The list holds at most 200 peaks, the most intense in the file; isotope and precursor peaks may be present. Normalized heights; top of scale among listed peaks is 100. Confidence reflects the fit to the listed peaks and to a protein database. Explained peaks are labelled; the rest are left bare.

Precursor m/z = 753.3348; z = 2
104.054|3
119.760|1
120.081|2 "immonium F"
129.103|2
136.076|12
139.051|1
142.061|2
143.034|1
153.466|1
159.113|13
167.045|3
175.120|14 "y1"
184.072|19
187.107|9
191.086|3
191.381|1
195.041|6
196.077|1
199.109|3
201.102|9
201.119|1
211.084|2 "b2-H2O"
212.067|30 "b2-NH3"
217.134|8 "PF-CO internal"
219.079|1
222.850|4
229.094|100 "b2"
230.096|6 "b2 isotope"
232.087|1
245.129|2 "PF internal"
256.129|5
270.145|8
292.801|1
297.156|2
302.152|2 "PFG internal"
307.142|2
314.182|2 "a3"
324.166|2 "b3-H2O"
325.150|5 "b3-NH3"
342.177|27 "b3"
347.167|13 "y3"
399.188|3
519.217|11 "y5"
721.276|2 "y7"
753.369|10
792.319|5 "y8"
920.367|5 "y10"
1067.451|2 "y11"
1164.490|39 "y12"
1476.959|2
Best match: NNIPFGAASDGDGDR
Confidence: very strong
Explained intensity: 68%; Backbone bonds with an ion: 9 of 14; Source protein: Phosphoglucomutase (SMACR_04221, A0A8S8ZTC5); Protein positions: 270-284; Taxon: Sordaria macrospora; Precursor neutral mass: 1504.655 Da; Stretches of unproven order: G6-A7, S9-D10, G11-D12, G13-D14

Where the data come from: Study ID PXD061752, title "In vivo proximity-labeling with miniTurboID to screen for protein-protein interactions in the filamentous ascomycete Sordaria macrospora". The sample was obtained from Sordaria macrospora. Conditions of this sample: material: mycelium, biotin affinity-enriched proteins; medium: Biomalt maize medium. Digest: trypsin. For these measurements the instrument was Q Exactive HF. Fragment m/z values are singly charged equivalents where a charge could be assigned, and as recorded otherwise.